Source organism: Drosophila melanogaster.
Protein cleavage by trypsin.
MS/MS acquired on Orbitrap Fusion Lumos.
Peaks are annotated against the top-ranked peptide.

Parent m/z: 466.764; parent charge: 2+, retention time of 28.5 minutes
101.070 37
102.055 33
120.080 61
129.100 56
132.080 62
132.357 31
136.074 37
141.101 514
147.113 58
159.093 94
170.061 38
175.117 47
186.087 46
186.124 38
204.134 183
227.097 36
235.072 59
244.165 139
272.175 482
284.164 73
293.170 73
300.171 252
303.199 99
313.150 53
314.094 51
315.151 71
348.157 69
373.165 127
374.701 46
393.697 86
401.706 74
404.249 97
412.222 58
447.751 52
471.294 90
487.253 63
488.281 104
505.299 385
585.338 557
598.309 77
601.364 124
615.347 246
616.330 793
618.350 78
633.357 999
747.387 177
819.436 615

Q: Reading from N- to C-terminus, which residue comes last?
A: Lysine [K].

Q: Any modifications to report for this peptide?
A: No, nothing to report.

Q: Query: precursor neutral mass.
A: That works out to 931.513 Da: (m/z − 1.00728) × 2.

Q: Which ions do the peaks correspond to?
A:
m/z 147.113: y1
m/z 204.134: y2
m/z 303.199: y3
m/z 404.249: y4
m/z 505.299: y5
m/z 633.357: y6
m/z 819.436: y7
m/z 300.171: b2
m/z 129.100: y1-H2O
m/z 186.124: y2-H2O
m/z 615.347: y6-H2O
m/z 616.330: y6-NH3
m/z 401.706: y7-NH3++
m/z 272.175: a2
m/z 101.070: immonium Q
m/z 159.093: immonium W

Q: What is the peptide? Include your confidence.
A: LWQTTVGK (high)